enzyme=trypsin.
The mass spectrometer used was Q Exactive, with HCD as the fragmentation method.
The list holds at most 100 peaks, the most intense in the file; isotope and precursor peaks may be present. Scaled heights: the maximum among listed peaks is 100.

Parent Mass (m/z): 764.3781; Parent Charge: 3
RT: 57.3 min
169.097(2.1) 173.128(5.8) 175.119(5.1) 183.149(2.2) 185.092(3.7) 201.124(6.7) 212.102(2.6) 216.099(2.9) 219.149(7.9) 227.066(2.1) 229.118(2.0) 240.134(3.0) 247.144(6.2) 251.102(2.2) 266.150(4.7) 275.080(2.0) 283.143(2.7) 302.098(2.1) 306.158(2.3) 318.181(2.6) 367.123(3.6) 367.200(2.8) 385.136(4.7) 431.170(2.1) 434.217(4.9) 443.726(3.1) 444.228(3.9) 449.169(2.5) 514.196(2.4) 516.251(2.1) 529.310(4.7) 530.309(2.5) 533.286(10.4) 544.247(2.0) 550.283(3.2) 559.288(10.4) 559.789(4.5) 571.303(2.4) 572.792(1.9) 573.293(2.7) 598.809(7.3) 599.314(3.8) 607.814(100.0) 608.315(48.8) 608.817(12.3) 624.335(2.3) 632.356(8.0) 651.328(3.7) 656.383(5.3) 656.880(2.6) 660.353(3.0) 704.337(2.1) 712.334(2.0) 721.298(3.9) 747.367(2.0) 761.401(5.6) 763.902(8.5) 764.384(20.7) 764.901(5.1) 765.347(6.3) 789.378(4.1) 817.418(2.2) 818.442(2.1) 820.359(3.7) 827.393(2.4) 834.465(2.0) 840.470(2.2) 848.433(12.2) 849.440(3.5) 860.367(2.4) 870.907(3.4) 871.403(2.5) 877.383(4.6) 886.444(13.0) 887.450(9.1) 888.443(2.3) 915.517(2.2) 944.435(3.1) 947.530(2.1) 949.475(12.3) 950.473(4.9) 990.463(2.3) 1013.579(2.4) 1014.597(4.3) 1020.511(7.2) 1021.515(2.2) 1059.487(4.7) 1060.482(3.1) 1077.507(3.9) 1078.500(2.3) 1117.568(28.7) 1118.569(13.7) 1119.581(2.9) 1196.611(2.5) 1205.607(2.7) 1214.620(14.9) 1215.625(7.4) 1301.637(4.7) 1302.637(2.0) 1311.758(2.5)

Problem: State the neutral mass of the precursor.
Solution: It is 2290.112 Da, since (m/z − 1.00728) × 3 gives that value.

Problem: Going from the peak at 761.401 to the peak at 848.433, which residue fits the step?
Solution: The residue mass of serine (S) is 87.032, which matches the gap of 87.032.

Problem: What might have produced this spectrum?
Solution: VFAENC[Carbamidomethyl]VGLSPPATSEVVQMR
Match probability: 0.99

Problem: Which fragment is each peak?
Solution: 169.097 -> int. PA, 173.128 -> int. LS-28, 175.119 -> y1, 185.092 -> int. SP, 201.124 -> int. LS, 219.149 -> a2, 229.118 -> int. EV, 247.144 -> b2, 266.150 -> int. PPA, 275.080 -> int. NC[Carbamidomethyl], 306.158 -> y2, 318.181 -> b3, 367.200 -> int. PPAT, 431.170 -> int. NC[Carbamidomethyl]VG, 434.217 -> y3, 533.286 -> y4, 544.247 -> b5-17, 550.283 -> y10-18^2, 559.288 -> y10^2, 559.789 -> y10^2+i, 598.809 -> y11-18^2, 599.314 -> y11-18^2+i, 607.814 -> y11^2, 608.315 -> y11^2+i, 608.817 -> y11^2+2i, 632.356 -> y5, 651.328 -> y12^2, 721.298 -> b6, 761.401 -> y6, 820.359 -> b7, 848.433 -> y7, 849.440 -> y7+i, 860.367 -> b8-17, 877.383 -> b8, 949.475 -> y8, 950.473 -> y8+i, 990.463 -> b9, 1020.511 -> y9, 1021.515 -> y9+i, 1059.487 -> b10-18, 1060.482 -> b10-18+i, 1077.507 -> b10, 1117.568 -> y10, 1118.569 -> y10+i, 1119.581 -> y10+2i, 1196.611 -> y11-18, 1214.620 -> y11, 1215.625 -> y11+i, 1301.637 -> y12, 1302.637 -> y12+i